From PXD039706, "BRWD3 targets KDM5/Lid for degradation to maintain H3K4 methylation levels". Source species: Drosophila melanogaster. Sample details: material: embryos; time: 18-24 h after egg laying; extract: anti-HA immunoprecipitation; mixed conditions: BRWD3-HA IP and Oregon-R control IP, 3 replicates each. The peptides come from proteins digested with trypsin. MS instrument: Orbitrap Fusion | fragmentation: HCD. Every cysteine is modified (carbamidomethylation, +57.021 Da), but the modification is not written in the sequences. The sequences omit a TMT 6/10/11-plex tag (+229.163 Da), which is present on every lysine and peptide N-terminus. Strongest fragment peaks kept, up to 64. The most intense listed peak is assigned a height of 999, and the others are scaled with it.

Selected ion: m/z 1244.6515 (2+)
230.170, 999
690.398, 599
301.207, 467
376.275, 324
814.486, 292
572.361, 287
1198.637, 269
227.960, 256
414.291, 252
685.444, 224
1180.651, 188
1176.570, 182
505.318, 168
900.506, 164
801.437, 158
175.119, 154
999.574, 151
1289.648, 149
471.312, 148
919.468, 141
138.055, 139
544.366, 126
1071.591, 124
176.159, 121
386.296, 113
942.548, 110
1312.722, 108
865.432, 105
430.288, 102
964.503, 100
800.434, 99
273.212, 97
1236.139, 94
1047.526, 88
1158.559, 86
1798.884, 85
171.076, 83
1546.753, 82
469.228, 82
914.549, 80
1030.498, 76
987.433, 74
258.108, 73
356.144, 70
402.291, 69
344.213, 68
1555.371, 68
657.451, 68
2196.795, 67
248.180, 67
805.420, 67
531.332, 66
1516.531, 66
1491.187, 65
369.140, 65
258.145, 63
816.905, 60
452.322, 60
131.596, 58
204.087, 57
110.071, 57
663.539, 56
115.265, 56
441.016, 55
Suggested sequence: AIGTLEQEQLEQNDGQEK
P(correct): 99%
Other contenders: none found
Modifications: only the fixed ones
Elemental formula: C99[13C]8H176N26[15N]2O39
Calculated monoisotopic mass: 2487.2859 Da
Precursor mass error: +1.0 ppm
What each peak is:
  230.170 whole tag
  258.108 int(EQ)
  273.212 a1
  301.207 b1
  376.275 y1
  386.296 a2
  414.291 b2
  471.312 b3
  505.318 y2
  544.366 a4
  572.361 b4
  657.451 a5
  685.444 b5
  690.398 y4
  805.420 y5
  814.486 b6
  914.549 a7
  919.468 y6
  942.548 b7
  1030.498 y7-NH3
  1047.526 y7
  1071.591 b8
  1158.559 y8-H2O
  1176.570 y8
  1236.139 prec-NH3(2+)
  1289.648 y9
  1312.722 b10
  1546.753 y11